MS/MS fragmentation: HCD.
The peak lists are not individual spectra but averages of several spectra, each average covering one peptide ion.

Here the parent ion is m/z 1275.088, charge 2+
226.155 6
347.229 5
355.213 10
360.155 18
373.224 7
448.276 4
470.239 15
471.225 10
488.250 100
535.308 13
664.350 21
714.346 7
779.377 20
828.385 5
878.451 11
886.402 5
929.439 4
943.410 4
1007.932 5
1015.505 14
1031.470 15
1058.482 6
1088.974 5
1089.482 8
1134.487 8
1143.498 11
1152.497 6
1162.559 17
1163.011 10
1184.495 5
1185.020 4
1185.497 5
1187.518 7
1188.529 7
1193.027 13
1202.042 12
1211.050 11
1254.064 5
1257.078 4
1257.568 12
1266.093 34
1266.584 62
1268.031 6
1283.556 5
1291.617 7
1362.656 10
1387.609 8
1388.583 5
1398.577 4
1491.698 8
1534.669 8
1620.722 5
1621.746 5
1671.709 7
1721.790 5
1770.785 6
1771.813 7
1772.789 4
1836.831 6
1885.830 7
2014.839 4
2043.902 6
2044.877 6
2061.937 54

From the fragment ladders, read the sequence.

The 2+ precursor ion, m/z 1275.088, has neutral mass 2548.161 Da.

y-ion ladder, read starting at the C-terminus, from H2O plus a proton (19.018):
y? 347.229: +328.211 = a gap, left open
y? 448.276: +101.047 = T
y? 535.308: +87.032 = S
y? 664.350: +129.042 = E
y? 779.377: +115.027 = D
y? 878.451: +99.074 = V
y? 1015.505: +137.054 = H
y? 1162.559: +147.054 = F
y? 1291.617: +129.058 = E
y? 1362.656: +71.039 = A
y? 1491.698: +129.042 = E
y? 1620.722: +129.024 = E
From the final y ion to the full peptide (MH+): 928.45 = a gap, left open

The b-ion series, read from the N-terminus, with a start of 1.007 (one proton):
b2 226.155: +225.148 = maybe K + P; order not shown
b3 373.224: +147.069 = F
b4 488.250: +115.026 = D
b6 714.346: +226.096 = maybe E + P; order not shown
b7 828.385: +114.039 = N
b8 929.439: +101.054 = T
b9 1058.482: +129.043 = E
b10 1187.518: +129.036 = E
b12 1387.609: +200.091 = maybe A + E; order not shown
b13 1534.669: +147.060 = F
b14 1671.709: +137.040 = H
b15 1770.785: +99.076 = V
b16 1885.830: +115.045 = D

That gives <225.148>FD<226.096>NTEEAEFHVDEST<328.211>; these steps do not settle the rest.

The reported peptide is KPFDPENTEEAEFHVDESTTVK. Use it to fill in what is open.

225.148 = KP (calculated 225.148)
226.096 = PE (calculated 226.095)
328.211 = TVK (calculated 328.211)
The whole peptide comes to 2548.161 Da, against 2548.161 measured.

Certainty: 99%
Fragment assignments: {"347.229": "y3", "448.276": "y4", "535.308": "y5", "664.350": "y6", "779.377": "y7", "878.451": "y8", "1015.505": "y9", "1162.559": "y10", "1291.617": "y11", "1362.656": "y12", "1491.698": "y13", "1620.722": "y14", "1721.790": "y15", "2061.937": "y18", "1031.470": "y18++", "1088.974": "y19++", "1211.050": "y21++", "226.155": "b2", "373.224": "b3", "488.250": "b4", "714.346": "b6", "828.385": "b7", "929.439": "b8", "1058.482": "b9", "1187.518": "b10", "1387.609": "b12", "1534.669": "b13", "1671.709": "b14", "1770.785": "b15", "1885.830": "b16", "943.410": "b16++", "2014.839": "b17", "1007.932": "b17++", "1152.497": "b20++", "1202.042": "b21++", "2043.902": "y18-H2O", "2044.877": "y18-NH3", "355.213": "b3-H2O", "470.239": "b4-H2O", "471.225": "b4-NH3", "1143.498": "b20-H2O++", "1193.027": "b21-H2O++", "1266.093": "precursor-H2O++", "1266.584": "precursor-NH3++", "360.155": "internal PFD", "1089.482": "y19++ 13C", "1188.529": "b10 13C", "1621.746": "y14 13C", "1771.813": "b15 13C", "1772.789": "b15 13C2"}